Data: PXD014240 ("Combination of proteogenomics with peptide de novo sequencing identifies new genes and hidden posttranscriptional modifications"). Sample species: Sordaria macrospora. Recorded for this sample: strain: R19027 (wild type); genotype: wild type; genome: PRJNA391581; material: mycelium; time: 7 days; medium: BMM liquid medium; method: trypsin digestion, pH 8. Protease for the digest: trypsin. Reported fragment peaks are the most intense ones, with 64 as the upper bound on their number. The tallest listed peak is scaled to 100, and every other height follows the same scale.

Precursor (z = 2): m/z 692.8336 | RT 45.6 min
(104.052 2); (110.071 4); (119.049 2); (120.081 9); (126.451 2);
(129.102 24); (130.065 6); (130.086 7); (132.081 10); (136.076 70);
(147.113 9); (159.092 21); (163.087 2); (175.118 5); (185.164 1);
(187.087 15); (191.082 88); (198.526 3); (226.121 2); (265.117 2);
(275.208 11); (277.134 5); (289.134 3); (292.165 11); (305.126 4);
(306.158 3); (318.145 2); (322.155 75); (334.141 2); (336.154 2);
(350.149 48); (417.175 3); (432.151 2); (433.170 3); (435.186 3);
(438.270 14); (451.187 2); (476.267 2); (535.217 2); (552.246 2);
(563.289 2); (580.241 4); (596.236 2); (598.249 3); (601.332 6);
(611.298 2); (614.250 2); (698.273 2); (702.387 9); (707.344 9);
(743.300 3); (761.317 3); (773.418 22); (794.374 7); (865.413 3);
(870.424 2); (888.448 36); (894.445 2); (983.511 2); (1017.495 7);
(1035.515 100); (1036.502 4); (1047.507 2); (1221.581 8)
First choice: YWFDATYYKK 99%
Modifications: none
Precursor error: +2.0 ppm
Share of listed intensity explained: 70%
Bond coverage: 9 of 9
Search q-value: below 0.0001
Species: Sordaria macrospora
Assignments: 120.081 -> imm F, 129.102 -> y1-H2O, 130.086 -> y1-NH3, 136.076 -> imm Y, 147.113 -> y1, 159.092 -> imm W, 265.117 -> internal TY, 275.208 -> y2, 292.165 -> internal YK, 318.145 -> internal ATY-H2O, 322.155 -> a2, 334.141 -> internal FDA, 336.154 -> internal ATY, 350.149 -> b2, 435.186 -> internal FDAT, 438.270 -> y3, 601.332 -> y4, 611.298 -> y9++, 702.387 -> y5, 773.418 -> y6, 870.424 -> y7-H2O, 888.448 -> y7, 1017.495 -> y8-H2O, 1035.515 -> y8, 1221.581 -> y9